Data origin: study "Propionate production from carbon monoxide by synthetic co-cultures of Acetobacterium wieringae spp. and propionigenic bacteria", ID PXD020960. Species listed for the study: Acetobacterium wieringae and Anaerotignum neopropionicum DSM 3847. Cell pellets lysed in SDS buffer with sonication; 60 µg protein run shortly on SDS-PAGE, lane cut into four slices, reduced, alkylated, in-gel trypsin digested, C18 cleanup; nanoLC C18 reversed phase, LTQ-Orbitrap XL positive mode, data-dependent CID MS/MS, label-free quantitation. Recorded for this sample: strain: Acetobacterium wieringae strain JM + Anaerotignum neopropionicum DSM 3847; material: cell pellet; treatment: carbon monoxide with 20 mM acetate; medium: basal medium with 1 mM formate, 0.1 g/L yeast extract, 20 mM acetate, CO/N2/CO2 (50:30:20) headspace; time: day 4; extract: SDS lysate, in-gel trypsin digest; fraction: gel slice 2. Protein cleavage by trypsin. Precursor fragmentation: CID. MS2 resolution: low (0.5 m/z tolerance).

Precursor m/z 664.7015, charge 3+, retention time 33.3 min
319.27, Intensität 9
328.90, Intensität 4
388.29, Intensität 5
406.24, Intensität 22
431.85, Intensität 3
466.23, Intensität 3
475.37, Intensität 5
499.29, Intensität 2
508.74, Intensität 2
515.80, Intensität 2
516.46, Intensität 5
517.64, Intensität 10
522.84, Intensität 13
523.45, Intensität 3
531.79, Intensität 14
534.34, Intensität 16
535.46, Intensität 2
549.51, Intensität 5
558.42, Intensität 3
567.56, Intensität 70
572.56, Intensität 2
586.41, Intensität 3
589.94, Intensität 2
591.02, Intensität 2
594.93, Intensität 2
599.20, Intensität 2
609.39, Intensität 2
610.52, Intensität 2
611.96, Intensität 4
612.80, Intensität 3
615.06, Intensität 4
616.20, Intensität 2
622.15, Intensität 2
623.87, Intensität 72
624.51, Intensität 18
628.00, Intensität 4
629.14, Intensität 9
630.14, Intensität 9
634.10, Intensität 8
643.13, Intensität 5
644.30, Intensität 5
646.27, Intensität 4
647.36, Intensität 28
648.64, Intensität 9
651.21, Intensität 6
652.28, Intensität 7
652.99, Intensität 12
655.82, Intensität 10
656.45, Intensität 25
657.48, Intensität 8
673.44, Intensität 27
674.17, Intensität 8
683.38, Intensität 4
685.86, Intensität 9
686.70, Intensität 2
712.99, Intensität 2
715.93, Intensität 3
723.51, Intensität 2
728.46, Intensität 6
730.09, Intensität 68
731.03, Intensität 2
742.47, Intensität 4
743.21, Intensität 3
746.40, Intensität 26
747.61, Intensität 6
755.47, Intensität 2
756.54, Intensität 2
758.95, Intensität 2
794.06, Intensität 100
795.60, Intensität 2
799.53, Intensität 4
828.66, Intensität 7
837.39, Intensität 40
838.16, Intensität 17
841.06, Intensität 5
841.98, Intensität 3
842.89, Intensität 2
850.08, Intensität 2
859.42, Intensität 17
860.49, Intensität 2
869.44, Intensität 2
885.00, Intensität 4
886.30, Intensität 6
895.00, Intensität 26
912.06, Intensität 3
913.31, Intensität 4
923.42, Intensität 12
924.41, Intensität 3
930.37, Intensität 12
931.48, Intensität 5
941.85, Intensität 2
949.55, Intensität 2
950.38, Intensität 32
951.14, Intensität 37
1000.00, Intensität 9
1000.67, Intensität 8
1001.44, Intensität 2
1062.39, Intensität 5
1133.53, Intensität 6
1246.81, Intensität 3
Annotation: 319.27 [y3 +DGK], 406.24 [y4 +S], 534.34 [y5 +Q], 647.36 [y6 +I], 746.40 [y7 +V], 859.42 [y8 +I], 930.37 [y9 +A], 634.10 [b6], 949.55 [b9 +LDS], 475.37 [b9^2+], 531.79 [b10^2+ +L], 1133.53 [b11 +A], 567.56 [b11^2+], 1246.81 [b12 +I], 673.44 [b13^2+ +V], 730.09 [b14^2+ +I], 794.06 [b15^2+ +Q], 837.39 [b16^2+ +S], 895.00 [b17^2+ +D], 923.42 [b18^2+ +G], 535.46 [y5 isotope], 860.49 [y8 isotope]
Best candidate: RHPVSGLDSLAIVIQSDGK
Certainty: 0.99
Competing matches: nothing close
Mods: none
Intensity explained: 50%
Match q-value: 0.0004
Precursor neutral mass: 1991.083 Da